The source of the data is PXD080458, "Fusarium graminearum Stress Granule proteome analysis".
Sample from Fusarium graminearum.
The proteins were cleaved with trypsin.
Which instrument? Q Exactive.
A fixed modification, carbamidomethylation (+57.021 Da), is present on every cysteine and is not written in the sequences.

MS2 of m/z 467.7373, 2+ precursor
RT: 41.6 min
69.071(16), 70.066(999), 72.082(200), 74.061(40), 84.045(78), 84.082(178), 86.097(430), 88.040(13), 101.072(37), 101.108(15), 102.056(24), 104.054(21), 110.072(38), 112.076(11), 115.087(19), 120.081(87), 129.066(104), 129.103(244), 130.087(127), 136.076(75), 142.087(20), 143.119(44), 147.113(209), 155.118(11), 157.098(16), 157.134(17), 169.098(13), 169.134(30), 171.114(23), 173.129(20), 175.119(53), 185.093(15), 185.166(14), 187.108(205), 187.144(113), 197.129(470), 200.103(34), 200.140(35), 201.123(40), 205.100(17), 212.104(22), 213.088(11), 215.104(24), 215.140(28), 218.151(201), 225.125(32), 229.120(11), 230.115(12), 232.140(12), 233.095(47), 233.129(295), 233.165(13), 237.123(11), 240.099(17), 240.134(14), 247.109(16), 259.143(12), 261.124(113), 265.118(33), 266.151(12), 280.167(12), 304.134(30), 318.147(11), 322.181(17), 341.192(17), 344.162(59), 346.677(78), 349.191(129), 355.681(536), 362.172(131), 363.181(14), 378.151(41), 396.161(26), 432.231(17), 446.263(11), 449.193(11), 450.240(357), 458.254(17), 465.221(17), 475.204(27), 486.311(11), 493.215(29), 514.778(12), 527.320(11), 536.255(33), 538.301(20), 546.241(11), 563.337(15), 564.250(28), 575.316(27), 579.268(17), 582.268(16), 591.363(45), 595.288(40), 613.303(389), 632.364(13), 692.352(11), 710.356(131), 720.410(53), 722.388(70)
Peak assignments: y1 +K = 147.113, y2 +A = 218.151, y3 +M = 349.191, y4 +T = 450.240, y5 +Y = 613.303, y6 +P = 710.356, y6²⁺ = 355.681, b2 +[-17.0265]-QI = 225.125, b3 +P = 322.181, y1-H2O = 129.103, y1-NH3 = 130.087, y2-H2O = 200.140, y2-NH3 = 201.123, y4-H2O = 432.231, y5-H2O = 595.288, y6-H2O = 692.352, y6-H2O²⁺ = 346.677, a1 = 84.045, a2 = 197.129, int TM-CO = 205.100, int TM = 233.095, int PY-CO = 233.129, int YT-CO = 237.123, int YT-H2O = 247.109, int PY = 261.124, int YT = 265.118, int TMA = 304.134, int PYT-H2O = 344.162, int PYT = 362.172, int YTM-H2O = 378.151, int YTM = 396.161, int PYTM = 493.215, int PYTMA = 564.250, Imm-P = 70.066, Imm-T = 74.061, Imm-K-NH3 = 84.082, Imm-L/I = 86.097, Imm-Q = 101.072, Imm-K = 101.108, Imm-M = 104.054, Imm-Y = 136.076
Best hit: [-17.0265]-QIPYTMAK - 99%
Calculated mass: 933.4630 Da
Backbone bonds with an ion: 6 of 7
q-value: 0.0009
Protein match: Mitochondrial phosphate carrier protein (FUG_LOCUS55219, A0A4U9EVN5)